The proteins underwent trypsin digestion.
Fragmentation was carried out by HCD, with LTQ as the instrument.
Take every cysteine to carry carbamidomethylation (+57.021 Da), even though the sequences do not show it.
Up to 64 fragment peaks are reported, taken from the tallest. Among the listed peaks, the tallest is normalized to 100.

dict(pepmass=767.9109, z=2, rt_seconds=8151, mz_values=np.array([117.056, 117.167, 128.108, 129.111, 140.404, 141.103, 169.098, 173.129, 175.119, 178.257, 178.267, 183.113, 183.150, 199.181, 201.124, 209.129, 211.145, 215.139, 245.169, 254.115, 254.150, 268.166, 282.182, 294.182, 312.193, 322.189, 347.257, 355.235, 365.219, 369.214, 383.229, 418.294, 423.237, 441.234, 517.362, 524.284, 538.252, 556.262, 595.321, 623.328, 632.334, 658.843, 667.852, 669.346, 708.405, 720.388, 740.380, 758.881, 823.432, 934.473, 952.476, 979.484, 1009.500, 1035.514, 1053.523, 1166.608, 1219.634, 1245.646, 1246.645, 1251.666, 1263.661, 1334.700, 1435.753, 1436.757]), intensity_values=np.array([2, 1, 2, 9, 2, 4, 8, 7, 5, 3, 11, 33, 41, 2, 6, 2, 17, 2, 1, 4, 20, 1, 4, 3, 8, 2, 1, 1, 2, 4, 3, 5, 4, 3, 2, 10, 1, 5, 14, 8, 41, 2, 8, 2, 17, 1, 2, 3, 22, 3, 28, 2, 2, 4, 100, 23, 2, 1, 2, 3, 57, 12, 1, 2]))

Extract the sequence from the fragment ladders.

From precursor m/z 767.9109 and charge 2+, the neutral mass comes to 1533.807 Da.

y series, reading in from the C-terminus, initial value water plus a proton (19.018):
y1 175.119: +156.101 = R
y2 322.189: +147.070 = F
y3 423.237: +101.048 = T
y4 524.284: +101.047 = T
y5 595.321: +71.037 = A
y6 708.405: +113.084 = L/I
y7 823.432: +115.027 = D
y8 952.476: +129.044 = E
y9 1053.523: +101.047 = T
y10 1166.608: +113.085 = L/I
y11 1263.661: +97.053 = P
y12 1334.700: +71.039 = A
y13 1435.753: +101.053 = T
Whole peptide (MH+) minus the last y ion: 99.06 = V

b ladder from the N-terminus, baseline proton = 1.007:
b2 201.124: +200.117 = perhaps L/I + S, or T + V (order unknown)
b4 369.214: +168.090 = perhaps A + P (order unknown)

The match is the peptide VTAPITEDLATTFR. Its calculated mass is 1533.804 Da. The ladders do not distinguish L from I.

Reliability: very high, 99%
Fragment matches: y1 (175.12) | y2 (322.19) | y3 (423.24) | y4 (524.28) | y5 (595.32) | y6 (708.41) | y7 (823.43) | y8 (952.48) | y9 (1053.52) | y10 (1166.61) | y11 (1263.66) | y11^2+ (632.33) | y12 (1334.70) | y12^2+ (667.85) | y13 (1435.75) | b2 (201.12) | b4 (369.21) | y8-H2O (934.47) | y9-H2O (1035.51) | y11-H2O (1245.65) | y11-NH3 (1246.65) | y11-H2O^2+ (623.33) | y12-H2O^2+ (658.84) | b2-H2O (183.11) | b3-H2O (254.15) | a2 (173.13) | int(AP-CO) (141.10) | int(AP) (169.10) | int(PI-CO) (183.15) | int(PI) (211.15) | int(IT) (215.14) | int(API) (282.18) | int(PIT-H2O) (294.18) | int(PIT) (312.19) | int(TAPI) (383.23) | int(PITE) (441.23) | int(PITED) (556.26) | int(PITEDL) (669.35)